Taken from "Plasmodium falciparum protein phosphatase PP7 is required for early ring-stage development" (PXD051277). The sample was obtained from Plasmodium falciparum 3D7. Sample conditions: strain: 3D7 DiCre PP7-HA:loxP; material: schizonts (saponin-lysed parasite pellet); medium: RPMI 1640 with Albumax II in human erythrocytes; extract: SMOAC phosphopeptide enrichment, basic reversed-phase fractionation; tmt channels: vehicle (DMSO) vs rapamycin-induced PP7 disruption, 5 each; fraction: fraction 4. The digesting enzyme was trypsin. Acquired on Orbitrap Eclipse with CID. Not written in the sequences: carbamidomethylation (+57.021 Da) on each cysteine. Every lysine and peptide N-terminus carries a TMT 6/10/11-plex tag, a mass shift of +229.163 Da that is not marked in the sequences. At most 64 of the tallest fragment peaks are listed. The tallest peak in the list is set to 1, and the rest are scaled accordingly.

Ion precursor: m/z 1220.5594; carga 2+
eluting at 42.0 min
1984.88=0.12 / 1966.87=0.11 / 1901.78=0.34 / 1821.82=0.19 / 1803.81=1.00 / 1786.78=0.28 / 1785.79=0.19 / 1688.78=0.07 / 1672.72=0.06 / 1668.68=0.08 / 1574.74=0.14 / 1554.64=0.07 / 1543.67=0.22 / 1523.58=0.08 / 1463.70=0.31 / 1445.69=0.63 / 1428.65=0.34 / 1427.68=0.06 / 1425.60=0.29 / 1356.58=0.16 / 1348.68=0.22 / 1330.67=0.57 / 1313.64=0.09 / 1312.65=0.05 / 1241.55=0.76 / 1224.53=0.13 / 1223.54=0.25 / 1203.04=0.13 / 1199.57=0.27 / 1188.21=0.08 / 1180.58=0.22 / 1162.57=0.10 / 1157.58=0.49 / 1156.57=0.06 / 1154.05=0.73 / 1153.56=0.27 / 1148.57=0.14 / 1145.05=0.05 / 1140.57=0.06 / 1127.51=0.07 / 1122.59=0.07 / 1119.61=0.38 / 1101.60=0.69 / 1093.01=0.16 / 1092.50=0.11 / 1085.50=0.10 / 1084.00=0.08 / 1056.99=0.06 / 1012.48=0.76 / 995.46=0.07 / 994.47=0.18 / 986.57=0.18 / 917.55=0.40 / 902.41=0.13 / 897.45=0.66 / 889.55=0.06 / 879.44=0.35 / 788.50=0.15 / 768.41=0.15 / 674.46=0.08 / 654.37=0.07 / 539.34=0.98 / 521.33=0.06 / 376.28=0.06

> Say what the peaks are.
- 376.28: y1 +K
- 539.34: y2 +Y
- 654.37: y3 +D
- 768.41: y4 +N
- 897.45: y5 +E
- 1012.48: y6 +D
- 1127.51: y7 +D
- 1241.55: y8 +N
- 1356.58: y9 +D
- 1523.58: y10 +S[+79.9663]
- 674.46: b2 +SK
- 788.50: b3 +N
- 917.55: b4 +E
- 1199.57: b6 +S[+79.9663]D
- 1428.65: b8 +ND
- 1543.67: b9 +D
- 1672.72: b10 +E
- 1901.78: b12 +ND
- 521.33: y2-H2O
- 879.44: y5-H2O
- 994.47: y6-H2O
- 995.46: y6-NH3
- 1223.54: y8-H2O
- 1224.53: y8-NH3
- 1425.60: y10-H3PO4
- 1554.64: y11-H3PO4
- 1668.68: y12-H3PO4
- 986.57: b5-H3PO4
- 1101.60: b6-H3PO4
- 1330.67: b8-H3PO4
- 1445.69: b9-H3PO4
- 1574.74: b10-H3PO4
- 1688.78: b11-H3PO4
- 1803.81: b12-H3PO4
- 902.41: b12-H3PO4^2
- 1966.87: b13-H3PO4
- 889.55: a4

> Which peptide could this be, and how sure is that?
SKNES[+79.9663]DNDDENDYK
Confidence: 0.98